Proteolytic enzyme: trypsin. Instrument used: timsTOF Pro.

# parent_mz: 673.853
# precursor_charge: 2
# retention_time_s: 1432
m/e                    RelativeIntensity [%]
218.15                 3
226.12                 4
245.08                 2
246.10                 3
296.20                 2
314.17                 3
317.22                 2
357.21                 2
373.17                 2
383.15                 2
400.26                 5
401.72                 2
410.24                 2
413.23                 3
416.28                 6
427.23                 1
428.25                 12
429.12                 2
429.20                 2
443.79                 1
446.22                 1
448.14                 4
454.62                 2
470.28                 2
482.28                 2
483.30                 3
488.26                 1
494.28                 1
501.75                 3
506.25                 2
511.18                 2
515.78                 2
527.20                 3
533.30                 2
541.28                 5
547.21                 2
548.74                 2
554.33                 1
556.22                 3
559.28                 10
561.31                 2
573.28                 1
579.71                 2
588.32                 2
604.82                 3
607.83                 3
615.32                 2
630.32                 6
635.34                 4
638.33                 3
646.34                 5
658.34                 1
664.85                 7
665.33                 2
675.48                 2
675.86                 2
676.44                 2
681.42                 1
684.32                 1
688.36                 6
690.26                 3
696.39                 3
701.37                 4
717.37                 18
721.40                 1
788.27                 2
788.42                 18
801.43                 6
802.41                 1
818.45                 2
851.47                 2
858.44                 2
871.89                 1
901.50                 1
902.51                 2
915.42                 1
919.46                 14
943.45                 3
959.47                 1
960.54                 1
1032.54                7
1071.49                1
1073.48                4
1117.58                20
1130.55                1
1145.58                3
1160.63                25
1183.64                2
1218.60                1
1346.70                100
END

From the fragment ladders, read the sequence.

Precursor record: m/z 673.853 | charge 2+ | neutral mass 1345.691 Da.

y ions, from the C-terminus, starting at water plus a proton (19.018):
y2 218.15: +199.13 = perhaps A + K (order unknown)
y3 317.22: +99.07 = V
y4 416.28: +99.06 = V
y6 646.34: +230.06 = a gap consistent with D + D
y7 717.37: +71.03 = A
y8 788.42: +71.05 = A
y9 919.46: +131.04 = M
y10 1032.54: +113.08 = L/I
y11 1160.63: +128.09 = K
Taking the last y ion from MH+ leaves 186.07 = perhaps W, or A + D, or E + G (order unknown)

In the b series, reading runs from the N-terminus and begins at a proton (1.007):
b? 428.25: +427.24 = a gap, not read here
b? 559.28: +131.03 = M
b? 630.32: +71.04 = A
b? 701.37: +71.05 = A

Putting the steps together: <gap 186.07>KLMAA<gap 230.06>VV<gap 199.13>. This is not a full sequence. L stands for leucine or isoleucine, which have the same mass.

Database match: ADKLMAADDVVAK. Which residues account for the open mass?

Gap 186.07 -> AD (186.064)
Gap 230.06 -> DD (230.054)
Gap 199.13 -> AK (199.132)
Total: 1345.691 Da calculated, 1345.691 Da from the precursor.

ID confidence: 99%
Peak annotations: 218.15 is y2; 317.22 is y3; 400.26 is a4; 410.24 is b4-H2O; 416.28 is y4; 428.25 is b4; 429.20 is int DDVV; 488.26 is int DKLM; 541.28 is b5-H2O; 559.28 is b5; 630.32 is b6; 638.33 is y12++; 646.34 is y6; 664.85 is p-H2O++; 665.33 is p-NH3++; 701.37 is b7; 717.37 is y7; 788.42 is y8; 919.46 is y9; 1032.54 is y10; 1160.63 is y11; 1346.70 is p